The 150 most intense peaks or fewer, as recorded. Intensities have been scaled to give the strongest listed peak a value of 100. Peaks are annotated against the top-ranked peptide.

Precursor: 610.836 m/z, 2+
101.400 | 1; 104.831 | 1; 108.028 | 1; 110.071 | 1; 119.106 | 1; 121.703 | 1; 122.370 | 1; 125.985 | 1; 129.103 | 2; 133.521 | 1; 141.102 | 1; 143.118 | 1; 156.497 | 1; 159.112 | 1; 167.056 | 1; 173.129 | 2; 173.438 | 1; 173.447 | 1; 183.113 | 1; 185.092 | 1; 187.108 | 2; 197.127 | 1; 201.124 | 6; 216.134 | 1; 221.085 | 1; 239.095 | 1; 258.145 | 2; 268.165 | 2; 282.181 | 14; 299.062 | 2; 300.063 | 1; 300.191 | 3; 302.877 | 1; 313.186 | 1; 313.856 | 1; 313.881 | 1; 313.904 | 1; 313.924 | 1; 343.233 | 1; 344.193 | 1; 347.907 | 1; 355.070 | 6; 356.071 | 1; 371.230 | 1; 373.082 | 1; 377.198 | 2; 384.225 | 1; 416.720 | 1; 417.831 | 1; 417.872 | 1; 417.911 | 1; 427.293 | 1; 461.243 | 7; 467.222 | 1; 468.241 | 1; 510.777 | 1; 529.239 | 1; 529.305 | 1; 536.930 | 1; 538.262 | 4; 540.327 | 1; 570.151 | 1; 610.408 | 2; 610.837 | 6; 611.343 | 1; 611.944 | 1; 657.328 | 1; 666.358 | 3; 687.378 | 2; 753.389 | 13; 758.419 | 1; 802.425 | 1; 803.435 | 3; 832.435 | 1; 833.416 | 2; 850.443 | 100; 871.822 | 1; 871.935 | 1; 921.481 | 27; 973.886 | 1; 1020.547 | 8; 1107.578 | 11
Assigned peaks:
467.222: y3 +REY
538.262: y4 +A
666.358: y5 +K
753.389: y6 +S
377.198: y6^2+
850.443: y7 +P
921.481: y8 +A
461.243: y8^2+
1020.547: y9 +V
510.777: y9^2+
1107.578: y10 +S
201.124: b2 +LS
300.191: b3 +V
371.230: b4 +A
832.435: y7-H2O
833.416: y7-NH3
416.720: y7-H2O^2+
183.113: b2-H2O
282.181: b3-H2O
173.129: a2
343.233: a4
610.837: parent^2+
159.112: int SV-CO
185.092: int PS
187.108: int SV
216.134: int SK
258.145: int SVA
268.165: int VAP
313.186: int PSK
384.225: int APSK
540.327: int PSKAR
611.343: parent^2+ isotope
Ranking:
* LSVAPSKAREY - 99%
Calculated monoisotopic mass: 1219.6561 Da | Share of listed intensity explained: 85% | Bond coverage: 8 of 10 | Protein's organism: Homo sapiens

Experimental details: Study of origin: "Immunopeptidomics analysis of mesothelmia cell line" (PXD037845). The sample material stems from Homo sapiens. The experiment did not involve protease digestion of the sample. The mass spectrometer used for acquisition was Orbitrap Fusion.